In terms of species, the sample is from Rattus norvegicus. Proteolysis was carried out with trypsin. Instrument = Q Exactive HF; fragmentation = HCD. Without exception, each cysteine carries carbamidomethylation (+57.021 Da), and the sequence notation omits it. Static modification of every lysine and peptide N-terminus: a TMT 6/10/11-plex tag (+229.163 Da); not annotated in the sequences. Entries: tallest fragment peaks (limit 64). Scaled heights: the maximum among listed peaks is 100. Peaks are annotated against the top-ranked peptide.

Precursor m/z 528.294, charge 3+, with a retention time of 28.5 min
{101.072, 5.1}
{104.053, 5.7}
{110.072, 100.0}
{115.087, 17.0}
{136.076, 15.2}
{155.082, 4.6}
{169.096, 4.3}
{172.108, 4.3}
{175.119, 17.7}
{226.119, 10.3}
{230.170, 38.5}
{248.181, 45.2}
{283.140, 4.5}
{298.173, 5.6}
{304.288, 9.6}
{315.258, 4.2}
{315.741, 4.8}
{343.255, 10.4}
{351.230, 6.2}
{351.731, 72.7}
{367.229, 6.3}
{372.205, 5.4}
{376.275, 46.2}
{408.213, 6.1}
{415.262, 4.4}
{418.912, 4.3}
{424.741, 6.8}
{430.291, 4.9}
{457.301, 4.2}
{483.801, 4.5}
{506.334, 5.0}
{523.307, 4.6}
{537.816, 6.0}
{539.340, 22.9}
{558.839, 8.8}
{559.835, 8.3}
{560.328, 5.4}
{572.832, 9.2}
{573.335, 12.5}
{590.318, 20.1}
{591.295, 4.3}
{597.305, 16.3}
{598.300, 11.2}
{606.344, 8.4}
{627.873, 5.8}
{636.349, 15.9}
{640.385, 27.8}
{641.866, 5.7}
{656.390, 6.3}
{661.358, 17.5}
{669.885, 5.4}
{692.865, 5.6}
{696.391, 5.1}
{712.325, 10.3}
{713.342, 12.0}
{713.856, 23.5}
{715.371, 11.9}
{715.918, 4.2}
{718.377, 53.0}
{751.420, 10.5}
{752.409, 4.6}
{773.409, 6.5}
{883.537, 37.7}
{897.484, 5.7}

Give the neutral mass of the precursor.
A neutral mass of 1581.860 Da follows from (m/z − 1.00728) × 3.

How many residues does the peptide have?
The peptide has 10 residues.

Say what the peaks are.
718.38: b(5), 376.28: y(1), 230.17: intact tag, 640.39: y(3), 539.34: y(2), 590.32: b(3), 661.36: b(4), 136.08: immonium Y, 751.42: y(4)-NH3, 343.26: b(1), 226.12: internal AGP, 424.74: y(5)-NH3++, 101.07: immonium Q, 430.29: b(2), 283.14: internal GPQ, 315.26: a(1)

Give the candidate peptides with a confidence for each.
- ISCAGPQTYK (99%)

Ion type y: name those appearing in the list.
y1, y2 and y3.

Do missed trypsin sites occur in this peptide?
Missed sites: 0.